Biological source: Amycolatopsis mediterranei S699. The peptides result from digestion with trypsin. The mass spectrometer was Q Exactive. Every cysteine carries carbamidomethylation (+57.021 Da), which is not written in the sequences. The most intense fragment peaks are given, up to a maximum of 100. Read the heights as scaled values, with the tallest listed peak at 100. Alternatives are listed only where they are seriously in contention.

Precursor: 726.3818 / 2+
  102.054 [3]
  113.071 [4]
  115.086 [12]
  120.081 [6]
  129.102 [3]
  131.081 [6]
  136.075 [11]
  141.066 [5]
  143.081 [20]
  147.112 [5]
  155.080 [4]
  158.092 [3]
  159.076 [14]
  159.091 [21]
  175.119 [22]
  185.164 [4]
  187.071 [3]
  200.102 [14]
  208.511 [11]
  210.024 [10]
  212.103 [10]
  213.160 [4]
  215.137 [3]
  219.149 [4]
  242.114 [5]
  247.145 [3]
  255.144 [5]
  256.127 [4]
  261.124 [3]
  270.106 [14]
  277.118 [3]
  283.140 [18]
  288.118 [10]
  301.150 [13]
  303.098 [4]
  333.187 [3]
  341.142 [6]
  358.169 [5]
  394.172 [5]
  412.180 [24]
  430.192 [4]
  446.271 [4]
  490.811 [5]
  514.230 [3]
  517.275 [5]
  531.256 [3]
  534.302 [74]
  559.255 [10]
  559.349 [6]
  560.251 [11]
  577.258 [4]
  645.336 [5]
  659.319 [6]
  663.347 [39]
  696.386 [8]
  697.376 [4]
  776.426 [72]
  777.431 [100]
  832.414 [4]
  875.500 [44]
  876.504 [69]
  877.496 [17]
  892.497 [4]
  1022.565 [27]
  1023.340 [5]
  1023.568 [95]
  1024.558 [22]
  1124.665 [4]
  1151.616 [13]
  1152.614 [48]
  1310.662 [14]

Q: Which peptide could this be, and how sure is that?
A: AAGTEFVIEPYVR
Probability correct: 0.99

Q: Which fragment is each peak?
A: 102.054: E immonium | 115.086: a_2 | 120.081: F immonium | 131.081: GT-CO internal | 136.075: Y immonium | 141.066: GT-H2O internal | 143.081: b_2 | 158.092: y_1-NH3 | 159.076: GT internal | 175.119: y_1 | 185.164: VI-CO internal | 200.102: b_3 | 213.160: VI internal | 219.149: FV-CO internal | 247.145: FV internal | 261.124: PY internal | 270.106: GTE-H2O internal | 277.118: EF internal | 283.140: b_4-H2O | 288.118: GTE internal | 301.150: b_4 | 412.180: b_5-H2O | 430.192: b_5 | 517.275: y_4-NH3 | 534.302: y_4 | 559.255: b_6-H2O | 577.258: b_6 | 645.336: y_5-H2O | 663.347: y_5 | 776.426: y_6 | 875.500: y_7 | 1022.565: y_8 | 1151.616: y_9

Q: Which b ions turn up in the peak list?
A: b2, b3, b4, b5 and b6.